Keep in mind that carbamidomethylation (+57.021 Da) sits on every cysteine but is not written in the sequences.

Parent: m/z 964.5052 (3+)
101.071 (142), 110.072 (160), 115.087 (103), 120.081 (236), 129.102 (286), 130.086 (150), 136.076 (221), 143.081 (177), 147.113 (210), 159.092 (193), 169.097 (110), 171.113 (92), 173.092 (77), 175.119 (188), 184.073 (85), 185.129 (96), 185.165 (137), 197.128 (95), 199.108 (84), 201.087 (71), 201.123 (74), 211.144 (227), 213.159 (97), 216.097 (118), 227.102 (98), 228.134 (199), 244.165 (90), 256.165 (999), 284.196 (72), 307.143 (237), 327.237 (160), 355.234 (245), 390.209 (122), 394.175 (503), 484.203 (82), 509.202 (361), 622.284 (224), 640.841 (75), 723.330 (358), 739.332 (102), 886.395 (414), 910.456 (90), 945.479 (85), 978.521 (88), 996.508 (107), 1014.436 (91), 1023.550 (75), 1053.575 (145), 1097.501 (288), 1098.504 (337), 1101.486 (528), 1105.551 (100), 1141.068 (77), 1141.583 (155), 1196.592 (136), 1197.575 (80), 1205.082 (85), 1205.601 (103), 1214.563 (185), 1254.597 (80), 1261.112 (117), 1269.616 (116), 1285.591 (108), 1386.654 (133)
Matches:
1) AAIVQQATNRPELLTAISQYTLDSCK (confident)
Modifications: only the fixed ones | Bonds covered: 17 of 25 | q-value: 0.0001 | Protein's organism: Neurospora crassa | Measured neutral mass: 2890.494 Da | Residues the ladder does not order: T8-R10, P11-L14, S18-Q19
Ions assigned:
101.071 immonium Q
115.087 a_2
129.102 y_1-H2O
130.086 y_1-NH3
136.076 immonium Y
143.081 b_2
147.113 y_1
173.092 int. AT
185.129 int. AI
185.165 int. IV-CO
199.108 int. PE-CO
201.123 int. IS
213.159 int. IV
216.097 int. TN
227.102 int. PE
228.134 int. VQ
256.165 b_3
284.196 int. AIV
307.143 y_2
327.237 a_4
355.234 b_4
394.175 y_3
509.202 y_4
622.284 y_5
723.330 y_6
886.395 y_7
1053.575 b_10
1101.486 y_9
1105.551 y_19 2+
1141.068 y_20 2+
1196.592 y_21-NH3 2+
1214.563 y_10
1285.591 y_11
1386.654 y_12

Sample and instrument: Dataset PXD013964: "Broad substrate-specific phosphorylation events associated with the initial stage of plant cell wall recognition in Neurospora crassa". Sample: Neurospora crassa. The sample: strain: FGSC 2489; genotype: wild type; medium: Vogel's salts, pre-grown on 2% sucrose; treatment: glucomannodextrins; dose: 2 mM; time: 2 minute. enzyme=trypsin. Which instrument? Q Exactive.